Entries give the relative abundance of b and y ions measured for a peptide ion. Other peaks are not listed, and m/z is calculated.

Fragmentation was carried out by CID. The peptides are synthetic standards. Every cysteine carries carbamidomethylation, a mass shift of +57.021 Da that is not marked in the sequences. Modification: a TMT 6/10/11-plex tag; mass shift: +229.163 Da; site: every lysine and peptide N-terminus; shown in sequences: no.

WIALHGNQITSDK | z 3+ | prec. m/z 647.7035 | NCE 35
340.195(10) = y_4^2
376.276(430) = y_1
416.250(30) = b_1
425.760(110) = b_5^2
454.271(120) = b_6^2
491.303(220) = y_2
511.293(270) = b_7^2
529.334(70) = b_2
546.298(30) = y_8^2
575.322(999) = b_8^2
578.335(290) = y_3
600.371(170) = b_3
614.828(539) = y_9^2
631.864(709) = b_9^2
671.370(30) = y_10^2
679.382(729) = y_4
682.388(170) = b_10^2
706.888(40) = y_11^2
713.455(300) = b_4
725.904(40) = b_11^2
763.430(30) = y_12^2
783.417(240) = b_12^2
792.466(340) = y_5
850.514(180) = b_5
907.535(40) = b_6
920.525(90) = y_6
1021.578(20) = b_7
1034.568(40) = y_7
1091.589(80) = y_8

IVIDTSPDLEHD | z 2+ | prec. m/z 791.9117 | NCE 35
271.104(130) = y_2
343.254(100) = b_1
400.146(40) = y_3
442.323(70) = b_2
457.199(10) = y_8^2
513.230(90) = y_4
514.712(60) = y_9^2
555.407(70) = b_3
571.254(30) = y_10^2
620.788(40) = y_11^2
628.257(50) = y_5
670.434(420) = b_4
725.310(999) = y_6
771.481(150) = b_5
812.342(30) = y_7
858.513(230) = b_6
913.390(170) = y_8
955.566(20) = b_7
1028.417(50) = y_9
1070.593(240) = b_8
1141.501(60) = y_10
1183.677(140) = b_9
1240.569(60) = y_11
1312.720(370) = b_10

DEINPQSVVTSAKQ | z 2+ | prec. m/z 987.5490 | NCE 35
345.197(200) = b_1
474.240(410) = b_2
504.334(110) = y_2
575.371(90) = y_3
587.324(310) = b_3
588.843(60) = y_9^2
637.369(10) = y_10^2
662.403(180) = y_4
701.367(919) = b_4
763.451(360) = y_5
798.419(50) = b_5
815.454(70) = y_13^2
862.520(400) = y_6
914.514(949) = b_13^2
926.478(160) = b_6
961.588(130) = y_7
1013.510(130) = b_7
1048.620(250) = y_8
1112.578(170) = b_8
1176.679(60) = y_9
1211.647(240) = b_9
1273.731(999) = y_10
1312.695(80) = b_10
1387.774(330) = y_11
1399.727(30) = b_11
1470.764(40) = b_12
1500.858(110) = y_12
1629.901(70) = y_13

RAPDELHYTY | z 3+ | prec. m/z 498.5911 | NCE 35
182.081(89) = y_1
283.129(222) = y_2
335.198(178) = b_4^2
399.719(89) = b_5^2
446.192(67) = y_3
456.261(111) = b_6^2
524.790(999) = b_7^2
606.322(866) = b_8^2
656.846(200) = b_9^2
669.388(44) = b_4

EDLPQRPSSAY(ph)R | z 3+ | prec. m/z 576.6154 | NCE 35
175.119(40) = y_1
288.613(10) = y_4^2
359.213(80) = b_1
380.655(30) = y_6^2
418.149(20) = y_2
458.705(40) = y_7^2
474.240(999) = b_2
484.772(360) = b_6^2
489.186(40) = y_3
522.735(110) = y_8^2
533.298(40) = b_7^2
587.324(270) = b_3
620.330(70) = b_9^2
627.803(729) = y_10^2
655.849(90) = b_10^2
663.250(50) = y_5
684.377(10) = b_4
685.317(50) = y_11^2
760.303(350) = y_6
777.364(160) = b_11^2
812.435(60) = b_5
916.404(20) = y_7

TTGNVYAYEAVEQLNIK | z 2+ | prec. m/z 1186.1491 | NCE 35
331.218(20) = b_1
376.276(320) = y_1
432.266(100) = b_2
489.360(210) = y_2
603.330(999) = b_4
702.398(639) = b_5
716.487(310) = y_4
718.403(20) = y_10^2
844.545(360) = y_5
865.462(649) = b_6
936.499(889) = b_7
973.588(659) = y_6
1072.656(380) = y_7
1099.562(420) = b_8
1143.693(699) = y_8
1228.605(629) = b_9
1272.736(420) = y_9
1299.642(519) = b_10
1398.710(659) = b_11
1435.799(669) = y_10
1506.837(649) = y_11
1527.753(450) = b_12
1655.811(190) = b_13
1669.900(699) = y_12
1768.968(390) = y_13
1883.011(260) = y_14
1940.033(130) = y_15
1996.022(450) = b_16